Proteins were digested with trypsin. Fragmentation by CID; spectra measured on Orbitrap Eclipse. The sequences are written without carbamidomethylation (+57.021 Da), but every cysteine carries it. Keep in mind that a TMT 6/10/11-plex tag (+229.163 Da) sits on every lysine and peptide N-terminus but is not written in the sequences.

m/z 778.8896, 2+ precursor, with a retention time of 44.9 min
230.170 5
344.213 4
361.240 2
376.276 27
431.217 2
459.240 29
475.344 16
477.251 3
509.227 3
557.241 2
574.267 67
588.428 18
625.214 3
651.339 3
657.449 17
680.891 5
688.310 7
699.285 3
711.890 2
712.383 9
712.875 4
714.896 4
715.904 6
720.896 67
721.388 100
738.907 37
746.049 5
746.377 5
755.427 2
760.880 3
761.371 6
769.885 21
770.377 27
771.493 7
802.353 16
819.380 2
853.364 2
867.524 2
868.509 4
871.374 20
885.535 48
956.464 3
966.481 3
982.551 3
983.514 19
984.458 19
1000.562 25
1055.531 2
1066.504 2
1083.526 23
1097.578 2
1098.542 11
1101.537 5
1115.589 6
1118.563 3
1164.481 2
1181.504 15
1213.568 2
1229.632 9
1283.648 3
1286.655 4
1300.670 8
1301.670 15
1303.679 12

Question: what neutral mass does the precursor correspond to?
The value is 1555.765 Da, the product of (m/z − 1.00728) and 2.

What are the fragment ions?
y1 376.28; y2 475.34; y3 588.43; y4 755.43; y6 983.51; y7 1098.54; y8 1213.57; b1 344.21; b2 459.24; b3 574.27; b4 688.31; b5 802.35; b8 1181.50; y4-H3PO4 657.45; y5-H3PO4 771.49; y6-H3PO4 885.54; y6-NH3 966.48; y7-H3PO4 1000.56; y8-H3PO4 1115.59; b3-NH3 557.24; b6-H3PO4 871.37; b7-H3PO4 984.46; b8-H3PO4 1083.53; b8-NH3 1164.48; prec-H2O++ 769.89; prec-NH3++ 770.38; whole tag 230.17

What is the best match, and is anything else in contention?
NDDNNS[+79.9663]IVK
Estimated confidence: confident
Close rivals: none

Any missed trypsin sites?
The peptide contains none.